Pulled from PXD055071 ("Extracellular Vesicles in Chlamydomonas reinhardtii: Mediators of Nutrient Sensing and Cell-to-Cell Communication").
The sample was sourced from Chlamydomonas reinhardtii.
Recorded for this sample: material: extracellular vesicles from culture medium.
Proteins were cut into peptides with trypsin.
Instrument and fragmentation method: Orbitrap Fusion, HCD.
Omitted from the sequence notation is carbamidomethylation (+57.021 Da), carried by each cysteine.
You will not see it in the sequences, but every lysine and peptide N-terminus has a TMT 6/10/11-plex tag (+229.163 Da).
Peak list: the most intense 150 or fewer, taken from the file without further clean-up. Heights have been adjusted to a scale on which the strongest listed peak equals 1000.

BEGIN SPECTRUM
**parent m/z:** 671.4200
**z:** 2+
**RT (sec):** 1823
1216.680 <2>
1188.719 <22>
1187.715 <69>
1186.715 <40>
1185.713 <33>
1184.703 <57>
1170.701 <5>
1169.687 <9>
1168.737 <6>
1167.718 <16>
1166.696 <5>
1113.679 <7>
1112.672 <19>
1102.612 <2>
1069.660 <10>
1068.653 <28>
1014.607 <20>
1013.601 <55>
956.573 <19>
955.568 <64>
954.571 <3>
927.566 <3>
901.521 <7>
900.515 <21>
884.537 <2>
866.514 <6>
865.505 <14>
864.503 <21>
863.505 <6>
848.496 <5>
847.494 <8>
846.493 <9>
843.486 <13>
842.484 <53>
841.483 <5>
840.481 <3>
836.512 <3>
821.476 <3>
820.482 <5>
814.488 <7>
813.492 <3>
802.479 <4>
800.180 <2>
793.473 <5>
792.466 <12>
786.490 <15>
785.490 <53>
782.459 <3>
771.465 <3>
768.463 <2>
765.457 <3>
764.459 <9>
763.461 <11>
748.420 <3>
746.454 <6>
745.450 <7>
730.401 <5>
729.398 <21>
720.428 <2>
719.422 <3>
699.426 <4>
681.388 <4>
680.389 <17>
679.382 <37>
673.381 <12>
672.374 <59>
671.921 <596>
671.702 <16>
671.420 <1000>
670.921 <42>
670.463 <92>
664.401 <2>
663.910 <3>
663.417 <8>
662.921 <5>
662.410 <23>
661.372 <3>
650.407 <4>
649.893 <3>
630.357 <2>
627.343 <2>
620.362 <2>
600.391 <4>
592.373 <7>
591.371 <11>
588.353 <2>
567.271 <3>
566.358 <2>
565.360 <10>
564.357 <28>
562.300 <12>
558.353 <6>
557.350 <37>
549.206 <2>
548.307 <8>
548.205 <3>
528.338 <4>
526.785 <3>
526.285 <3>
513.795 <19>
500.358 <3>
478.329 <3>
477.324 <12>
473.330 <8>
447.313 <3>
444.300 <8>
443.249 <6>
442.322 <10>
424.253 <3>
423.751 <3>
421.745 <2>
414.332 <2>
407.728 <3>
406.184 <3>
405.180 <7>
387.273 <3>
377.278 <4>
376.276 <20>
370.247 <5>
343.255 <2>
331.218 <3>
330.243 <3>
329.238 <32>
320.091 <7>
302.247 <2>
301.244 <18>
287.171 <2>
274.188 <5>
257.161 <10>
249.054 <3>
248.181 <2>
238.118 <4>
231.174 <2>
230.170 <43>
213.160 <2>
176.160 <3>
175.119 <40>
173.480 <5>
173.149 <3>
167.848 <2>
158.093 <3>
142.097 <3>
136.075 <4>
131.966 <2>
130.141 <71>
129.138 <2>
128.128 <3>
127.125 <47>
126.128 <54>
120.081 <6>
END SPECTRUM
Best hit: VIDDGLLIVR (very strong, 99%)
PTMs: only the fixed ones | Formula: C58[13C]4H109N14[15N]O17 | Theoretical neutral mass: 1340.8230 Da | Explained intensity: 70% | Bonds covered: 8 of 9 | Protein: Peptidyl-prolyl cis-trans isomerase (CHLRE_12g533800v5, A8IVQ7) | Location: 152-161 | Precursor neutral mass: 1340.825 Da
Marked peaks:
reporter ion	126.128
reporter ion	127.125
reporter ion	128.128
reporter ion	129.138
reporter ion	130.141
y1-NH3	158.093
y1	175.119
internal-IV	213.160
tag ion	230.170
tag ion M+1	231.174
y2-NH3	257.161
y2	274.188
a1	301.244
a1 M+1	302.247
b1	329.238
b1 M+1	330.243
y3-NH3	370.247
y3	387.273
a2	414.332
b2	442.322
y4	500.358
b3	557.350
b3 M+1	558.353
prec-H2O^2	662.410
prec^2	671.420
prec^2 M+1	671.921
b5	729.398
b5 M+1	730.401
y7-NH3	768.463
y7	785.490
y7 M+1	786.490
a6	814.488
b6	842.484
b6 M+1	843.486
y8	900.515
y8 M+1	901.521
b7	955.568
b7 M+1	956.573
y9	1013.601
y9 M+1	1014.607
b8	1068.653
b8 M+1	1069.660
b9	1167.718